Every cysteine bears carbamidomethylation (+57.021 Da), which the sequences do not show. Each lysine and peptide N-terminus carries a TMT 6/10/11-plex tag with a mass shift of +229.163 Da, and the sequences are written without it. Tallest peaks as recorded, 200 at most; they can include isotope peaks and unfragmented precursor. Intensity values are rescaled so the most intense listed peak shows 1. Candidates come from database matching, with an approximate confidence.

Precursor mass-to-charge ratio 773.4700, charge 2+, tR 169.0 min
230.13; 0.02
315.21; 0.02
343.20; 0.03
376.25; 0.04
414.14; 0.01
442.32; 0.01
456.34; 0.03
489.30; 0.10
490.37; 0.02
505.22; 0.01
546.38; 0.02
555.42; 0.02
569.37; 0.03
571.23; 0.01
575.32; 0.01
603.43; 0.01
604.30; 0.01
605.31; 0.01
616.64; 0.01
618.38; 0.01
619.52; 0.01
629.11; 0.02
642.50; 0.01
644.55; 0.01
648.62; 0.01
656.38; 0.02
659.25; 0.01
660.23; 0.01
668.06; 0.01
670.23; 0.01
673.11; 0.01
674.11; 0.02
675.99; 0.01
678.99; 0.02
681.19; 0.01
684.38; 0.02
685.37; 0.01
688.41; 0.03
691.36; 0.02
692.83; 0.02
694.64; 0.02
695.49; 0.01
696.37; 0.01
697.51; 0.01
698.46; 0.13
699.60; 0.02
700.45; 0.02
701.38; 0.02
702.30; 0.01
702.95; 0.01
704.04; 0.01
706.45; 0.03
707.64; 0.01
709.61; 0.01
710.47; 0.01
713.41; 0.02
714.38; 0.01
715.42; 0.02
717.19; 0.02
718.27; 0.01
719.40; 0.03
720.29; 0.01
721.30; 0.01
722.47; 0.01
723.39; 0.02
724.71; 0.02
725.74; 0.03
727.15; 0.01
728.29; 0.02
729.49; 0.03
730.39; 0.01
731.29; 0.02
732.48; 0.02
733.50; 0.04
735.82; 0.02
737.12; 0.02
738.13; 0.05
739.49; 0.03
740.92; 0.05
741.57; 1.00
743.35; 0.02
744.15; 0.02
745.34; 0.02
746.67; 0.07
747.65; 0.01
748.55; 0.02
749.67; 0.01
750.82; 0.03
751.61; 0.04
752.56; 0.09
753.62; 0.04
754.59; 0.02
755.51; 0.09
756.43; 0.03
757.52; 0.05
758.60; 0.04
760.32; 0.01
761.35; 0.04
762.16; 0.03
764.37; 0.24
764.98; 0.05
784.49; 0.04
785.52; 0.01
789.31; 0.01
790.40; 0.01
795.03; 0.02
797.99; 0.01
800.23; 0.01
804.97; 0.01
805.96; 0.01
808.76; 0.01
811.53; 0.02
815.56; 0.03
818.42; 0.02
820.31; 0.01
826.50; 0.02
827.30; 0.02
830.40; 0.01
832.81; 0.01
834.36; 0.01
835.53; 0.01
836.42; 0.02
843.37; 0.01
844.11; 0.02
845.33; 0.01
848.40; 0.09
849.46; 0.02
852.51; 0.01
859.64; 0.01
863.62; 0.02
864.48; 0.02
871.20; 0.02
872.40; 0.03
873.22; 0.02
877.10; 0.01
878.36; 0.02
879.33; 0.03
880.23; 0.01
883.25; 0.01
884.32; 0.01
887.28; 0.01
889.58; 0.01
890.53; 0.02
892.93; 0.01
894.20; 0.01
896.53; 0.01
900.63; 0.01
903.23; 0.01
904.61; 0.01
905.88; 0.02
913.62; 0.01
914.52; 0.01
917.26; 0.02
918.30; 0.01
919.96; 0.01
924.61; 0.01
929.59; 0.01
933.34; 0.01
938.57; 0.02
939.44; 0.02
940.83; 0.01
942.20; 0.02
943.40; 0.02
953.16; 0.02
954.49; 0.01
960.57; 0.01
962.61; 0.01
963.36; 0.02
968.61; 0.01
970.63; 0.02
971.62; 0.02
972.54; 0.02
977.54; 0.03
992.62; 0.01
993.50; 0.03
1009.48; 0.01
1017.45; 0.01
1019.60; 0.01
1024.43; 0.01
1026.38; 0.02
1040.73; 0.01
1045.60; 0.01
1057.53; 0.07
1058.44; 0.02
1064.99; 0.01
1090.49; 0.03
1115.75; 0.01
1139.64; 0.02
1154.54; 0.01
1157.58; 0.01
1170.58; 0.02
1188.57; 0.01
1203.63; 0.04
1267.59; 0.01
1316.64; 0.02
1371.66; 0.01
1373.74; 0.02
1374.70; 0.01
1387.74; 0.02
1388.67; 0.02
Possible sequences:
- IILEPM(ox)DLK: 99%
Modifications: oxidation on M6
Elemental formula: C65[13C]8H126N12[15N]2O19S
Calculated monoisotopic mass: 1544.9253 Da
Precursor error: +0.1 ppm
Matched intensity: 18%
Cleavages seen: 6 of 8
From protein: Protein polybromo-1 (Pbrm1, Q8BSQ9)
Organism: Mus musculus
Precursor neutral mass: 1544.925 Da
Order taken from the database: P5-D7
Matched peaks: [(376.25, "y1"), (489.30, "y2"), (848.40, "y5"), (977.54, "y6"), (1090.49, "y7"), (1203.63, "y8"), (343.20, "b1"), (456.34, "b2"), (569.37, "b3"), (698.46, "b4"), (1057.53, "b7"), (764.37, "p-H2O²⁺"), (490.37, "y2 isotope"), (699.60, "b4 isotope"), (849.46, "y5 isotope"), (1058.44, "b7 isotope")]

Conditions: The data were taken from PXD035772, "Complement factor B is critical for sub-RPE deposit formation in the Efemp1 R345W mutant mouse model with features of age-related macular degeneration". The material is from Mus musculus. Cleavage enzyme: trypsin. The mass spectrometer used was Orbitrap Fusion Lumos, with CID as the fragmentation method. MS2 resolution: low (0.5 m/z tolerance).